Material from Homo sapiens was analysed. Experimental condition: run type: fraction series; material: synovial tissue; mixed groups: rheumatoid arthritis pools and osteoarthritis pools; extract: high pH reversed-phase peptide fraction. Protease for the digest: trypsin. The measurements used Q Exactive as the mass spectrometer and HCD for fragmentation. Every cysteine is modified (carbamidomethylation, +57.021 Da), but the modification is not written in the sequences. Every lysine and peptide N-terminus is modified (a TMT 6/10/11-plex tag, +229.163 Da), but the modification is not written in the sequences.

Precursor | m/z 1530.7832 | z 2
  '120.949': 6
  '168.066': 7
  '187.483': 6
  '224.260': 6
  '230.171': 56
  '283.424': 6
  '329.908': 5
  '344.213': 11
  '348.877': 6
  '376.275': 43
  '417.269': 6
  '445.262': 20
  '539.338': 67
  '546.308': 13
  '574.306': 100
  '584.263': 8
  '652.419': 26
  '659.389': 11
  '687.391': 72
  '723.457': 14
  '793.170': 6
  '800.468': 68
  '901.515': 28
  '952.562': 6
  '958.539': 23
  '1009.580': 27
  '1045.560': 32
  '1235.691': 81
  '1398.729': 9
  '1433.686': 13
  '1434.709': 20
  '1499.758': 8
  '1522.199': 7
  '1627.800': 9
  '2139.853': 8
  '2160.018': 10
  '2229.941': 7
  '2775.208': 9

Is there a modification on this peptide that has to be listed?
Modifications to report: none.

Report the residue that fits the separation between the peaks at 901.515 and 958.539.
Measured gap 57.024 versus residue mass 57.021: a match to glycine (G).

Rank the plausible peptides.
NTEILTGSWSDQTYPEGTQAIYK
P(correct): 0.99

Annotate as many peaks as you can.
- y1, 376.275
- y2, 539.338
- y3, 652.419
- y4, 723.457
- y6, 952.562
- y7, 1009.580
- y9, 1235.691
- y10, 1398.729
- y17, 2160.018
- b1, 344.213
- b2, 445.262
- b3, 574.306
- b4, 687.391
- b5, 800.468
- b6, 901.515
- b7, 958.539
- b8, 1045.560
- b11, 1433.686
- a2, 417.269
- a3, 546.308
- a4, 659.389
- internal PEGTQA, 584.263
- whole tag, 230.171

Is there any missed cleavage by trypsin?
Missed cleavages: none.

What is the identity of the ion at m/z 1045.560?
The signal at m/z 1045.560 corresponds to b8, namely the first 8 residues (NTEILTGS), charge 1+.

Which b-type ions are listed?
b1, b2, b3, b4, b5, b6, b7, b8 and b11.